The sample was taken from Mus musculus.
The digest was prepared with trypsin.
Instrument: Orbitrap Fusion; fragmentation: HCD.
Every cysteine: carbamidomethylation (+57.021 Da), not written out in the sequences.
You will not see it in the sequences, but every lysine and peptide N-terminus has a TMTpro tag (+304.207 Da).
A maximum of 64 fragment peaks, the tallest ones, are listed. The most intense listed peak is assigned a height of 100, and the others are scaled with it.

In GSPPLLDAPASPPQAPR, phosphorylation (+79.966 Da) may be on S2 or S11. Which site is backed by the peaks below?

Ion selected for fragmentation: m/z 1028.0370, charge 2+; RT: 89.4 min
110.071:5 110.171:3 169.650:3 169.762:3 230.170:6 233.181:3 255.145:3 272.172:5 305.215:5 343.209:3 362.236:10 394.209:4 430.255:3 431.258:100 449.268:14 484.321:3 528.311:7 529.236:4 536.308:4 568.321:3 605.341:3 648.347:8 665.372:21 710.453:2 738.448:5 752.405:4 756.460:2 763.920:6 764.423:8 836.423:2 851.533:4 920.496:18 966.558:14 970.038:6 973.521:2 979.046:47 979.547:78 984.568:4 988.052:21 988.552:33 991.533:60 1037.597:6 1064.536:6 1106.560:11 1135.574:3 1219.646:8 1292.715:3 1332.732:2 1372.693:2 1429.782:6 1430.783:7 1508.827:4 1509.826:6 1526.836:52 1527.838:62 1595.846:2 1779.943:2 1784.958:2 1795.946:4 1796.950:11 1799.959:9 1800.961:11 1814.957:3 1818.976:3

It sits on S2: GS[Phospho]PPLLDAPASPPQAPR. The modification must be on S2, not on S11, to fit y9 at 920.496, y10 at 991.533 and y15 at 1526.836.

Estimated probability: 99%
Interpreted peaks: 255.15 -> y2-NH3, 272.17 -> y2, 305.22 -> whole tag, 343.21 -> y3, 362.24 -> b1, 394.21 -> PPQA internal, 431.26 -> b2-H3PO4, 528.31 -> b3-H3PO4, 529.24 -> b2, 536.31 -> PPLLD internal, 568.32 -> y5, 648.35 -> y6-NH3, 665.37 -> y6, 738.45 -> b5-H3PO4, 752.41 -> y7, 763.92 -> y15²⁺, 764.42 -> y15²⁺ 13C, 836.42 -> b5, 851.53 -> b6-H3PO4, 920.50 -> y9, 966.56 -> b7-H3PO4, 973.52 -> y10-H2O, 979.05 -> p-H3PO4²⁺, 979.55 -> p-H3PO4²⁺ 13C, 991.53 -> y10, 1037.60 -> b8-H3PO4, 1064.54 -> b7, 1106.56 -> y11, 1135.57 -> b8, 1219.65 -> y12, 1292.72 -> b11-H3PO4, 1332.73 -> y13, 1372.69 -> b11-H2O, 1429.78 -> y14, 1430.78 -> y14 13C, 1508.83 -> y15-H2O, 1509.83 -> y15-H2O 13C, 1526.84 -> y15, 1527.84 -> y15 13C, 1595.85 -> y16-H3PO4